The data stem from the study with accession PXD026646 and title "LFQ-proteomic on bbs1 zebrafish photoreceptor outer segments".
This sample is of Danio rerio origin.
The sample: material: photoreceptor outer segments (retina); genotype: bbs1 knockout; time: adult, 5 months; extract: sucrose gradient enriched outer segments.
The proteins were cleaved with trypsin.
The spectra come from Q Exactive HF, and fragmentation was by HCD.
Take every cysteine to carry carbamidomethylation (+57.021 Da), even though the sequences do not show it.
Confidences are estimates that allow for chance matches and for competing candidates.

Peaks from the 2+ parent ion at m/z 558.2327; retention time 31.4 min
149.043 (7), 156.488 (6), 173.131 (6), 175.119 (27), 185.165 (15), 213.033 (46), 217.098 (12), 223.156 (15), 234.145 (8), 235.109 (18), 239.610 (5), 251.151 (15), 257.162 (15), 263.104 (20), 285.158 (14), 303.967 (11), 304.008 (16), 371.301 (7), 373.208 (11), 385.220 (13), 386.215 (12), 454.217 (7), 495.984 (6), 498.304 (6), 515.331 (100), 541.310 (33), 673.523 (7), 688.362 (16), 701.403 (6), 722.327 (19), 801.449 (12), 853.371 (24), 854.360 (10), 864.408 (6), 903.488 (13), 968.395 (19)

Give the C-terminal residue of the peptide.
K, lysine.

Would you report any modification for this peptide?
No reportable modification.

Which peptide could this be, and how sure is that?
FDMEETESK
Posterior probability: 98%
Next best: -

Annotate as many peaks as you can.
234.145 = y2+; 722.327 = y6+; 853.371 = y7+; 968.395 = y8+; 263.104 = b2+; 235.109 = a2+

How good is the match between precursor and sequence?
Calculated m/z 558.2317 implies an error of +1.8 ppm.

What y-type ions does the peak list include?
y2, y6, y7 and y8.